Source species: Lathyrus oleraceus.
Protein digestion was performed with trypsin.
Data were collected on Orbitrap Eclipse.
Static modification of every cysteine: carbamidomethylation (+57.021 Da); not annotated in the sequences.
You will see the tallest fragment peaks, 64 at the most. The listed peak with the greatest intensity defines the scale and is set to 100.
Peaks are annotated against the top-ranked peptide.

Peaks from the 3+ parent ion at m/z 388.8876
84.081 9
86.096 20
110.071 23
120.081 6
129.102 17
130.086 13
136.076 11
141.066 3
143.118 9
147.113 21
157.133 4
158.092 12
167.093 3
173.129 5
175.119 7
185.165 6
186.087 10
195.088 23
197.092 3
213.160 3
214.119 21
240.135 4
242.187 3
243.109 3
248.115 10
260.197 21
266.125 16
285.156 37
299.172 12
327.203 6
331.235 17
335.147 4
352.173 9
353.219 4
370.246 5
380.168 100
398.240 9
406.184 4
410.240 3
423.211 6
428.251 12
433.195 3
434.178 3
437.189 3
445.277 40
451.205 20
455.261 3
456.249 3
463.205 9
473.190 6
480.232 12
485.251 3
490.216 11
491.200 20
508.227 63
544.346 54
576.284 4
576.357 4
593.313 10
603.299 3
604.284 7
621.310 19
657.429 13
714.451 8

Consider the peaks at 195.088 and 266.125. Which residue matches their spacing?
A residue mass of 71.037, that of alanine (A), matches the observed gap of 71.037.

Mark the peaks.
y1+ = 147.113; y2+ = 260.197; y3+ = 331.235; y4+ = 445.277; y5+ = 544.346; y6+ = 657.429; y7+ = 714.451; b2+ = 195.088; b3+ = 266.125; b4+ = 380.168; b5+ = 451.205; b6+ = 508.227; b7+ = 621.310; y1-H2O+ = 129.102; y1-NH3+ = 130.086; y2-H2O+ = 242.187; y4-NH3+ = 428.251; b3-H2O+ = 248.115; b5-H2O+ = 433.195; b5-NH3+ = 434.178; b6-H2O+ = 490.216; b6-NH3+ = 491.200; b7-H2O+ = 603.299; b7-NH3+ = 604.284; a2+ = 167.093; a4+ = 352.173; a5+ = 423.211; a6+ = 480.232; a7+ = 593.313; internal-AN-CO = 158.092; internal-LV-CO = 185.165; internal-AN = 186.087; internal-LV = 213.160; internal-VN = 214.119; internal-GAN = 243.109; internal-VNA = 285.156; internal-NAL = 299.172; internal-LVN = 327.203; internal-LVNA = 398.240; immonium K-NH3 = 84.081; immonium L/I = 86.096; immonium H = 110.071

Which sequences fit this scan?
HGANAGLVNALK (99%)